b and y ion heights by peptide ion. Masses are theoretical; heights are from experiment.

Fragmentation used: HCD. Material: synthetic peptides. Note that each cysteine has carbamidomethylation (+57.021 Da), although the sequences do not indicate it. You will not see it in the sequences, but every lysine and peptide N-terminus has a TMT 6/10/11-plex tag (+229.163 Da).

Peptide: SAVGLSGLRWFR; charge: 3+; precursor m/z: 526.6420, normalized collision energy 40
175.119 | 52% "y1"
317.202 | 14% "b1"
322.187 | 9% "y2"
332.688 | 2% "y4²⁺"
388.239 | 48% "b2"
417.740 | 4% "y6²⁺"
461.256 | 4% "y7²⁺"
487.308 | 27% "b3"
508.267 | 23% "y3"
517.798 | 2% "y8²⁺"
535.830 | 16% "b9²⁺"
544.329 | 100% "b4"
546.309 | 7% "y9²⁺"
595.843 | 6% "y10²⁺"
628.869 | 4% "b10²⁺"
631.362 | 10% "y11²⁺"
657.413 | 16% "b5"
702.404 | 11% "b11²⁺"
744.445 | 5% "b6"
801.467 | 10% "b7"
834.473 | 2% "y6"
914.551 | 2% "b8"
921.505 | 3% "y7"
1034.589 | 2% "y8"
1091.611 | 4% "y9"

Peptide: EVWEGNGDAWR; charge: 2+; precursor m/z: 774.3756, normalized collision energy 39
175.119 | 74% "y1"
359.213 | 94% "b1"
361.198 | 9% "y2"
432.235 | 100% "y3"
458.281 | 53% "b2"
547.262 | 3% "y4"
604.284 | 5% "y5"
644.361 | 23% "b3"
718.327 | 2% "y6"
773.403 | 21% "b4"
775.348 | 28% "y7"
830.425 | 9% "b5"
904.391 | 9% "y8"
944.468 | 4% "b6"
1001.489 | 3% "b7"
1090.470 | 13% "y9"
1116.516 | 20% "b8"
1187.553 | 5% "b9"
1189.538 | 13% "y10"
1373.632 | 2% "b10"

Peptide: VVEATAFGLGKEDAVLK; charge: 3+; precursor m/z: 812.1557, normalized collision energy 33
329.239 | 47% "b1"
376.276 | 53% "y1"
428.307 | 21% "b2"
489.360 | 32% "y2"
557.350 | 21% "b3"
588.428 | 5% "y3"
628.387 | 16% "b4"
630.900 | 11% "y7²⁺"
659.465 | 53% "y4"
715.953 | 5% "y9²⁺"
729.434 | 16% "b5"
744.464 | 26% "y10²⁺"
766.466 | 26% "b11²⁺"
774.492 | 21% "y5"
800.472 | 21% "b6"
830.987 | 26% "b12²⁺"
853.516 | 26% "y12²⁺"
888.501 | 95% "b13²⁺"
903.535 | 16% "y6"
904.040 | 16% "y13²⁺"
924.019 | 16% "b14²⁺"
939.559 | 37% "y14²⁺"
947.540 | 11% "b7"
973.554 | 37% "b15²⁺"
1004.080 | 32% "y15²⁺"
1004.561 | 42% "b8"
1030.096 | 21% "b16²⁺"
1053.614 | 100% "y16²⁺"
1117.646 | 11% "b9"
1174.667 | 5% "b10"

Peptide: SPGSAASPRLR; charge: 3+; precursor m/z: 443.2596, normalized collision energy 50
175.119 | 62% "y1"
271.182 | 17% "y4²⁺"
288.203 | 20% "y2"
314.698 | 3% "y5²⁺"
317.202 | 100% "b1"
350.217 | 14% "y6²⁺"
385.735 | 2% "y7²⁺"
414.255 | 2% "b2"
429.251 | 2% "y8²⁺"
457.762 | 3% "y9²⁺"
471.276 | 47% "b3"
506.288 | 9% "y10²⁺"
541.357 | 3% "y4"
558.308 | 56% "b4"
628.389 | 3% "y5"
629.346 | 18% "b5"
699.426 | 3% "y6"
770.463 | 1% "y7"
857.495 | 2% "y8"
914.517 | 4% "y9"

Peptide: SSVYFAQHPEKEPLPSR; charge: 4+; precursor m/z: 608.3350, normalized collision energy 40
175.119 | 30% "y1"
262.151 | 1% "y2"
317.202 | 3% "b1"
359.204 | 10% "y3"
404.234 | 13% "b2"
472.288 | 1% "y4"
473.603 | 2% "y10³⁺"
503.303 | 43% "b3"
528.324 | 11% "y7²⁺"
569.341 | 29% "y5"
575.298 | 3% "b8²⁺"
578.319 | 2% "b11³⁺"
592.845 | 8% "y8²⁺"
621.333 | 2% "b12³⁺"
641.372 | 100% "y9²⁺"
653.684 | 1% "b13³⁺"
666.366 | 62% "b4"
691.379 | 2% "b14³⁺"
698.383 | 4% "y6"
709.901 | 12% "y10²⁺"
809.449 | 5% "y12²⁺"
813.434 | 35% "b5"
884.472 | 29% "b6"
964.515 | 3% "y14²⁺"
1012.530 | 22% "b7"
1055.641 | 3% "y7"
1128.607 | 4% "b16²⁺"
1281.736 | 10% "y9"

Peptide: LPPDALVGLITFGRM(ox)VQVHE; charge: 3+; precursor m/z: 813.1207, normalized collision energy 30
285.119 | 100% "y2"
343.254 | 76% "b1"
384.188 | 24% "y3"
512.246 | 5% "y4"
610.298 | 5% "y10²⁺"
652.387 | 14% "b4"
723.424 | 24% "b5"
751.893 | 5% "y13²⁺"
836.508 | 19% "b6"
840.506 | 5% "b14²⁺"
935.576 | 5% "b7"
963.558 | 14% "b16²⁺"
971.473 | 5% "y8"
992.598 | 14% "b8"
1027.587 | 43% "b17²⁺"
1048.054 | 33% "y19²⁺"
1077.121 | 67% "b18²⁺"
1105.682 | 10% "b9"
1219.589 | 10% "y10"

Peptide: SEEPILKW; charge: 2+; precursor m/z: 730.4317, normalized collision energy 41
317.202 | 28% "b1"
446.245 | 63% "b2"
562.355 | 51% "y2"
575.287 | 100% "b3"
628.387 | 15% "b7²⁺"
672.340 | 45% "b4"
675.439 | 43% "y3"
785.424 | 65% "b5"
885.576 | 48% "y5"
898.508 | 38% "b6"
1014.619 | 7% "y6"
1143.661 | 5% "y7"

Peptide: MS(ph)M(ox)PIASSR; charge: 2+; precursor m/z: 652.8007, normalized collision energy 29
175.119 | 89% "y1"
262.151 | 26% "y2"
349.183 | 32% "y3"
361.211 | 67% "b1"
420.220 | 27% "y4"
528.209 | 58% "b2"
630.357 | 100% "y6"
675.244 | 21% "b3"
777.392 | 56% "y7"
885.381 | 12% "b5"
956.418 | 12% "b6"

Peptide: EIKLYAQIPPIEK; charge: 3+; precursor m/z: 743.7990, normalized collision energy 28
358.231 | 3% "y4²⁺"
376.276 | 3% "y1"
406.758 | 58% "y5²⁺"
463.300 | 1% "y6²⁺"
471.823 | 2% "b4²⁺"
505.318 | 2% "y2"
553.355 | 5% "b5²⁺"
588.873 | 6% "b6²⁺"
618.402 | 1% "y3"
652.903 | 45% "b7²⁺"
709.445 | 100% "b8²⁺"
715.455 | 9% "y4"
757.971 | 3% "b9²⁺"
812.508 | 50% "y5"
925.592 | 2% "y6"
1304.798 | 2% "b7"
1417.882 | 5% "b8"

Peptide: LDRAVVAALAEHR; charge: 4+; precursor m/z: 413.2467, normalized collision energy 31
156.593 | 4% "y2²⁺"
175.119 | 10% "y1"
256.632 | 7% "y4²⁺"
307.695 | 1% "b3²⁺"
312.178 | 27% "y2"
313.174 | 7% "y5²⁺"
343.213 | 1% "b4²⁺"
392.748 | 7% "b5²⁺"
441.220 | 20% "y3"
442.282 | 19% "b6²⁺"
458.281 | 1% "b2"
477.800 | 64% "b7²⁺"
512.258 | 45% "y4"
513.319 | 100% "b8²⁺"
569.861 | 21% "b9²⁺"
605.379 | 5% "b10²⁺"
625.342 | 6% "y5"
669.901 | 1% "b11²⁺"
696.379 | 2% "y6"
954.593 | 2% "b7"
1025.630 | 2% "b8"

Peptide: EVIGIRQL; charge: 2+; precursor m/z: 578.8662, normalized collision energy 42
132.102 | 11% "y1"
260.160 | 6% "y2"
359.213 | 60% "b1"
416.262 | 8% "y3"
449.290 | 35% "b6²⁺"
458.281 | 94% "b2"
529.346 | 3% "y4"
571.365 | 39% "b3"
586.367 | 18% "y5"
628.387 | 100% "b4"
699.451 | 16% "y6"
741.471 | 31% "b5"
798.520 | 29% "y7"
897.572 | 2% "b6"